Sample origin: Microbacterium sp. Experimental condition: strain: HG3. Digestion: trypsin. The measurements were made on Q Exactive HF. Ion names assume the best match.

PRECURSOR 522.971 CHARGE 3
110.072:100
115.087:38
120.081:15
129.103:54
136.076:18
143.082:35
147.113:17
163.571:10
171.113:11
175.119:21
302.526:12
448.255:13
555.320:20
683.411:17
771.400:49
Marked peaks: [(110.072, "imm(H)"), (129.103, "y1-H2O"), (147.113, "y1"), (171.113, "int. LG"), (555.320, "y5"), (683.411, "b6"), (771.400, "y7")]
Peptide call: RDKLGLITDGTHIK
Reliability: high, 90%
Molecular formula: C68H119N21O21 | Monoisotopic mass: 1565.8889 Da | Share of listed intensity explained: 62% | Bond coverage: 4 of 13 | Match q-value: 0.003 | Precursor neutral mass: 1565.891 Da | Stretches of unproven order: R1-L6, T8-D9, G10-I13